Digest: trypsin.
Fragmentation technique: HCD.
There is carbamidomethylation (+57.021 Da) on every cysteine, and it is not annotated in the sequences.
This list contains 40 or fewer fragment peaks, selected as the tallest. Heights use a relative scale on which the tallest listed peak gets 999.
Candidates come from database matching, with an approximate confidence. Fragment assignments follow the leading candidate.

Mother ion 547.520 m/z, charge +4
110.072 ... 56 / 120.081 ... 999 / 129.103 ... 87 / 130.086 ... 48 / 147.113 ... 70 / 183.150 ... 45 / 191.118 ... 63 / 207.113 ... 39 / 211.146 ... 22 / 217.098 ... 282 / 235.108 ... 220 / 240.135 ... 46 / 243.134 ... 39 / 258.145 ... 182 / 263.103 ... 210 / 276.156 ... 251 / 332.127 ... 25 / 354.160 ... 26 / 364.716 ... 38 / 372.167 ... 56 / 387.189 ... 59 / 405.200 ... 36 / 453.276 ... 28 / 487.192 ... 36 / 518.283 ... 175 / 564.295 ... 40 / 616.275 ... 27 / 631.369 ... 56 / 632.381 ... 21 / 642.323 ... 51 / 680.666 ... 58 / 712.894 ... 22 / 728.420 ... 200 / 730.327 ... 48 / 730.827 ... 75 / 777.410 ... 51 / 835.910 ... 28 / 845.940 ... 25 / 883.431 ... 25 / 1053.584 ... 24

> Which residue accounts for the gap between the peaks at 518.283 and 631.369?
The difference is 113.086, which corresponds to leucine or isoleucine (L/I), residue mass 113.084.

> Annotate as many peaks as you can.
147.113 -> y1 +K, 276.156 -> y2 +Q(deam), 405.200 -> y3 +E, 518.283 -> y4 +L, 631.369 -> y5 +I, 728.420 -> y6 +P, 364.716 -> y6 2+, 1053.584 -> y9 +PPM, 712.894 -> y12 2+ +NTR, 777.410 -> y13 2+ +E, 845.940 -> y14 2+ +H, 564.295 -> y14 3+, 642.323 -> y16 3+ +SF, 680.666 -> y17 3+ +D, 263.103 -> b2 +FD, 616.275 -> b10 2+, 730.327 -> b12 2+ +PM, 129.103 -> y1-H2O, 130.086 -> y1-NH3, 258.145 -> y2-H2O, 387.189 -> y3-H2O, 332.127 -> b3-H2O, 883.431 -> b15-NH3 2+, 235.108 -> a2, 183.150 -> internal-PI-CO, 211.146 -> internal-PI, 243.134 -> internal-LE, 354.160 -> internal-SFH-H2O, 372.167 -> internal-SFH, 453.276 -> internal-PILE, 487.192 -> internal-DSFH, 110.072 -> imm. H, 120.081 -> imm. F, 730.827 -> b12 2+ iso1

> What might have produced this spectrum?
FDSFHENTRPPMPILEQ(deam)K, 99%

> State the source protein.
Collagen alpha-1(XX) chain (COL20A1, Q9P218), residues 1210 to 1227.

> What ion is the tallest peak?
The peak at m/z 120.081 belongs to imm. F, i.e. the immonium ion of phenylalanine.

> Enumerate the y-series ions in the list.
y1, y2, y3, y4, y5, y6, y9, y12, y13, y14, y16 and y17.

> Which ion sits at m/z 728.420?
The ion y6 accounts for m/z 728.420: the last 6 residues (PILEQK), charge 1+.